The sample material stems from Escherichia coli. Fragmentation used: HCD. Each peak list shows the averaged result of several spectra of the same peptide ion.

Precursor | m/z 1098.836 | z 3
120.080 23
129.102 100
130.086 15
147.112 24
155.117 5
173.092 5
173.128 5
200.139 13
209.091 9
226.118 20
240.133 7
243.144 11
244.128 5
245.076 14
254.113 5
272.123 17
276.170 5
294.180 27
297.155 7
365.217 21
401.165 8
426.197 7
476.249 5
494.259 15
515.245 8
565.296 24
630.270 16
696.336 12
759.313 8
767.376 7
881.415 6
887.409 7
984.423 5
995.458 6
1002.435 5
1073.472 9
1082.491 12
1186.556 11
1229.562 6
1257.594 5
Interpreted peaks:
- 147.112: y1
- 294.180: y2
- 365.217: y3
- 494.259: y4
- 565.296: y5
- 696.336: y6
- 767.376: y7
- 881.415: y8
- 995.458: y9
- 1082.491: y10
- 1229.562: y11
- 245.076: b2
- 129.102: y1-H2O
- 130.086: y1-NH3
- 276.170: y2-H2O
- 476.249: y4-H2O
- 173.092: int AT
- 244.128: int KD
- 254.113: int AEA-H2O
- 272.123: int AEA
- 120.080: imm F
Best candidate: DEADEKDAIATVNK[Label:13C(6)15N(2)]QEDANFSNNAMAEAFK
Posterior probability: 90%
Competing matches: none
Bonds covered: 12 of 29
Protein match: Small ribosomal subunit protein bS1 (rpsA, P0AG67)
Residues: 523-552
Taxon: Escherichia coli
Order not fixed by the main ion series: D1-E2, A3-N19